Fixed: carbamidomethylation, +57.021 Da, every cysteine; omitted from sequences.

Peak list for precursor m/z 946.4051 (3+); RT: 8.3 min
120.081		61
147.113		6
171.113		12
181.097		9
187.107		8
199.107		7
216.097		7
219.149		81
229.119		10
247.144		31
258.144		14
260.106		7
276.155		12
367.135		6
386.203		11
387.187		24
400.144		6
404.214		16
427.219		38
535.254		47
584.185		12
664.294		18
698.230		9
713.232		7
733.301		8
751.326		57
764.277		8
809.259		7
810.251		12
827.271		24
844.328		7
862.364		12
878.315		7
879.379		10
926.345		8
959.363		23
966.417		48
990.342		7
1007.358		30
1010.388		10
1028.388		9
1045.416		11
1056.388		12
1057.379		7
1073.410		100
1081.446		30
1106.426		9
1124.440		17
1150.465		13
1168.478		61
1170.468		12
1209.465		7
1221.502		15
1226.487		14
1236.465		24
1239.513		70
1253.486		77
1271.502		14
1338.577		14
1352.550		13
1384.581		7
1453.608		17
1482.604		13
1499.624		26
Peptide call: FVENGCHDNPTLDVASDSQSEMQEK
Posterior probability: 99%
Modified residues: only the fixed ones; Share of listed intensity explained: 80%; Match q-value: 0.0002; Neutral mass: 2836.193 Da; Residues whose order the peaks leave open: F1-V2, E3-D8
Ions assigned:
m/z 120.081: immonium F
m/z 147.113: y1
m/z 171.113: int VA
m/z 181.097: int PT-H2O
m/z 199.107: int PT
m/z 216.097: int SQ
m/z 219.149: a2
m/z 229.119: int VE
m/z 247.144: b2
m/z 258.144: y2-H2O
m/z 260.106: int MQ
m/z 276.155: y2
m/z 367.135: int HDN
m/z 386.203: y3-H2O
m/z 387.187: y3-NH3
m/z 404.214: y3
m/z 427.219: int PTLD
m/z 535.254: y4
m/z 664.294: y5
m/z 751.326: y6
m/z 862.364: y7-NH3
m/z 879.379: y7
m/z 959.363: b8
m/z 966.417: y8
m/z 1045.416: a9
m/z 1056.388: b9-NH3
m/z 1073.410: b9
m/z 1081.446: y9
m/z 1150.465: y10-H2O
m/z 1168.478: y10
m/z 1170.468: b10
m/z 1221.502: y11-H2O
m/z 1239.513: y11
m/z 1253.486: b11-H2O
m/z 1271.502: b11
m/z 1338.577: y12
m/z 1384.581: b12
m/z 1453.608: y13
m/z 1482.604: b13-NH3
m/z 1499.624: b13

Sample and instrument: Protease: trypsin. The instrument in this experiment was Orbitrap Fusion Lumos.